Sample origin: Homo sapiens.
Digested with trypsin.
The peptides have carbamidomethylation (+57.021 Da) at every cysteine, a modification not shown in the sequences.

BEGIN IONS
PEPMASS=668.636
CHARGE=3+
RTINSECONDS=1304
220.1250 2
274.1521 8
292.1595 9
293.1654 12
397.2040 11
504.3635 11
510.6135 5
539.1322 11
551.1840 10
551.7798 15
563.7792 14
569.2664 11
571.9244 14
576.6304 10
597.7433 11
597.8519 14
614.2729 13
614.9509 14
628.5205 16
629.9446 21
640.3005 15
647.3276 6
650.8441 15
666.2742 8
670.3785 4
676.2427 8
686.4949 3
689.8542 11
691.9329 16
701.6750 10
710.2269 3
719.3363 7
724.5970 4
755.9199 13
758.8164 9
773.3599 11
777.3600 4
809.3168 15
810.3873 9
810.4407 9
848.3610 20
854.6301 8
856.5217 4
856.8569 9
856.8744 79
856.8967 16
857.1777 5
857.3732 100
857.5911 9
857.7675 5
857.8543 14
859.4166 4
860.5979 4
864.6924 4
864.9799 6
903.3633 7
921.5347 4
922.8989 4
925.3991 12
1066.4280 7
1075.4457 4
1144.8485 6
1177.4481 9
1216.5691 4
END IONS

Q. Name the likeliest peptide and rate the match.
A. YKPVANHQYNIEY[Phospho]ER - fairly high, 95%

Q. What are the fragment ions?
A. 676.2427 y4, 903.3633 y6, 1066.4280 y7, 597.7433 y8²⁺, 666.2742 y9²⁺, 758.8164 y11²⁺, 856.8744 y13²⁺, 810.4407 b7, 1177.4481 y8-NH3, 848.3610 y13-NH3²⁺, 274.1521 b2-H2O, 397.2040 b7-NH3²⁺, 647.3276 internal PVANHQ, 857.3732 y13²⁺ iso1

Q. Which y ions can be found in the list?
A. y4, y6, y7, y8, y9, y11 and y13.

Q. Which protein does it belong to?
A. General transcription factor IIF subunit 2 (GTF2F2, P13984), residues 153 to 167.

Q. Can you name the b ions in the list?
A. b7.